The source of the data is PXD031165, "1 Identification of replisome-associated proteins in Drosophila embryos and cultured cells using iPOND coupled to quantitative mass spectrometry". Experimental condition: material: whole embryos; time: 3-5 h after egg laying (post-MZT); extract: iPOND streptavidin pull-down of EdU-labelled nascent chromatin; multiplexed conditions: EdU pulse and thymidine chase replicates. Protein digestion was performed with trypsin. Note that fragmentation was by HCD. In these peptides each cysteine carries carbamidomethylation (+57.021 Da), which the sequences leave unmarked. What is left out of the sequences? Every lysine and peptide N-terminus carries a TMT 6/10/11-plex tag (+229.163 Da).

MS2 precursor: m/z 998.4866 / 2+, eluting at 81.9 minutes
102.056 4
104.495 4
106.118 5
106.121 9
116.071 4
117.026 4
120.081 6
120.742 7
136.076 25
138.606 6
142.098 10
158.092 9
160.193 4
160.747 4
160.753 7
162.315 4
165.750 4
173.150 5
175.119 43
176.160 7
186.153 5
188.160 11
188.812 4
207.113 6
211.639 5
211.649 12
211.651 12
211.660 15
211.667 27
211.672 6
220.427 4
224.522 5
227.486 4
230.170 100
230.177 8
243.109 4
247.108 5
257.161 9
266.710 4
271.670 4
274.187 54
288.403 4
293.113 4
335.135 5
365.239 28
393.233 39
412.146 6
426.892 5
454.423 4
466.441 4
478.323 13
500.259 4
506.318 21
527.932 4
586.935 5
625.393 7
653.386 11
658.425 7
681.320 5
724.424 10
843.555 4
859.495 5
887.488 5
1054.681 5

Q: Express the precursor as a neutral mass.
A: Computed: 1994.959 Da. Method: (m/z − 1.00728) × 2.

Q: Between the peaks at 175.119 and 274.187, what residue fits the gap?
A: The difference is 99.068, which corresponds to valine (V), residue mass 99.068.

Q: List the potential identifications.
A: YLFAYGNQEYEDVR
Confidence: 99%

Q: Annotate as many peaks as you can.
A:
102.056,Imm-E
120.081,Imm-F
136.076,Imm-Y
158.092,y1-NH3
175.119,y1
230.170,whole tag
243.109,NQ internal
257.161,y2-NH3
274.187,y2
293.113,EY internal
335.135,YGN internal
365.239,a1
393.233,b1
478.323,a2
506.318,b2
625.393,a3
653.386,b3
681.320,y5
724.424,b4
859.495,a5
887.488,b5